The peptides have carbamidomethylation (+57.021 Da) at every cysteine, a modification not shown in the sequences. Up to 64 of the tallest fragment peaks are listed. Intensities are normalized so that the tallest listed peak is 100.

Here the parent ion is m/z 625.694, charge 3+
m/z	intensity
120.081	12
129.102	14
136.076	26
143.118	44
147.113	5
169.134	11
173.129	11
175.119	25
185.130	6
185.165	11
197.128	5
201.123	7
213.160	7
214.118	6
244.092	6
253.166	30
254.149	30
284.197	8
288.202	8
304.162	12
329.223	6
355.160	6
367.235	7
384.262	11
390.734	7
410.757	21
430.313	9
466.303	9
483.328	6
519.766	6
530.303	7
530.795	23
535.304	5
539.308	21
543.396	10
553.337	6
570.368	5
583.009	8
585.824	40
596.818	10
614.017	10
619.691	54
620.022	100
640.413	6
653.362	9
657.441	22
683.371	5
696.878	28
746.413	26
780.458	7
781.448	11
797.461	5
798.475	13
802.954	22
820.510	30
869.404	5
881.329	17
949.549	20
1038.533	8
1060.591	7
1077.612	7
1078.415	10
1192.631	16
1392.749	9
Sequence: QK[Methyl]IVSIDQEYNLK[Methyl]LR - probable
Molecular formula: C84H143N23O25; Calculated monoisotopic mass: 1874.0625 Da; Matched intensity: 75%; Bond coverage: 14 of 14; Observed mass: 1874.060 Da; Order not fixed by the main ion series: none
Marked peaks: 136.076 -> immonium Y, 173.129 -> internal SI-CO, 175.119 -> y(1), 185.165 -> internal IV-CO, 201.123 -> internal SI, 213.160 -> internal IV, 244.092 -> internal DQ, 253.166 -> b(2)-H2O, 254.149 -> b(2)-NH3, 288.202 -> y(2), 329.223 -> y(5)++, 367.235 -> b(3)-NH3, 384.262 -> b(3), 390.734 -> b(7)-H2O++, 410.757 -> y(6)++, 430.313 -> y(3), 466.303 -> b(4)-NH3, 483.328 -> b(4), 530.303 -> y(8)-H2O++, 530.795 -> y(8)-NH3++, 539.308 -> y(8)++, 543.396 -> y(4), 553.337 -> b(5)-NH3, 570.368 -> b(5), 583.009 -> y(14)+++, 596.818 -> y(9)++, 619.691 -> precursor-H2O+++, 620.022 -> precursor-NH3+++, 640.413 -> y(5)-NH3, 653.362 -> y(10)++, 657.441 -> y(5), 696.878 -> y(11)++, 746.413 -> y(12)++, 780.458 -> b(7)-H2O, 781.448 -> b(7)-NH3, 798.475 -> b(7), 802.954 -> y(13)++, 820.510 -> y(6), 949.549 -> y(7), 1060.591 -> y(8)-NH3, 1077.612 -> y(8), 1192.631 -> y(9), 1392.749 -> y(11)

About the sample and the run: Sample conditions: organism: Metallosphaera javensis; material: whole cells; treatment: none (host monoculture). Cleaved with trypsin. Data were collected with HCD fragmentation on Orbitrap Exploris 480.